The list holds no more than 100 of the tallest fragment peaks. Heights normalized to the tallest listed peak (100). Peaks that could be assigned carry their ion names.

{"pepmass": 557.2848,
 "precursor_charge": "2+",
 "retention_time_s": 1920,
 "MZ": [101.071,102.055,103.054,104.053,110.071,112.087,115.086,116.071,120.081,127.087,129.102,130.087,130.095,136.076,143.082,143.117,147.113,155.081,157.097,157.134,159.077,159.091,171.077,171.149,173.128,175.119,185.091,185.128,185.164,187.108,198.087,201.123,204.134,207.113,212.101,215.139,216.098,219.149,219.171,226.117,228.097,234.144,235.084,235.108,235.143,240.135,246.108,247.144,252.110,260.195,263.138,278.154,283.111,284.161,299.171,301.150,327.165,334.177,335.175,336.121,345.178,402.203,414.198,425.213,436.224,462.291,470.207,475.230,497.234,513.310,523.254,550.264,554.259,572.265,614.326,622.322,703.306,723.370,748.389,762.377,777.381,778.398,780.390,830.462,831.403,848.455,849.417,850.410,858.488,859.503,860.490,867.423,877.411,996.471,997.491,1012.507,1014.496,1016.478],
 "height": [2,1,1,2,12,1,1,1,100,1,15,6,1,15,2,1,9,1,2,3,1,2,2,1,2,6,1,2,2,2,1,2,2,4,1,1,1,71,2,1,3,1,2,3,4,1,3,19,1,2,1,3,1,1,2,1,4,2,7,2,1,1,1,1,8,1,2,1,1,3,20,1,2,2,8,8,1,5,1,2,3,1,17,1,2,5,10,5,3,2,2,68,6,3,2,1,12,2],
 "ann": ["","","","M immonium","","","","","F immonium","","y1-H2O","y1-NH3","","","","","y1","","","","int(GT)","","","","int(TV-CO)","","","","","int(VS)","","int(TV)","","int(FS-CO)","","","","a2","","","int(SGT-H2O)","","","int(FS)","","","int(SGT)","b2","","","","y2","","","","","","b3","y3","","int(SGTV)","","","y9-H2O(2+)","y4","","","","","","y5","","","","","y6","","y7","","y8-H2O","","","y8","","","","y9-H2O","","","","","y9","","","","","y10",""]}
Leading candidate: VFSGTVSTGMK
ID confidence: 0.99
Formula: C48H80N12O16S | Calculated mass: 1112.5536 Da | Share of listed intensity explained: 72% | Cleavages seen: 10 of 10 | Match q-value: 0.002

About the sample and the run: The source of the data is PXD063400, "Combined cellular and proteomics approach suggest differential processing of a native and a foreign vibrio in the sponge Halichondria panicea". Sample conditions: organism: Halichondria panicea; material: dissociated sponge cells. Enzymatic digestion was performed using trypsin. Spectra were recorded on Q Exactive Plus using HCD fragmentation.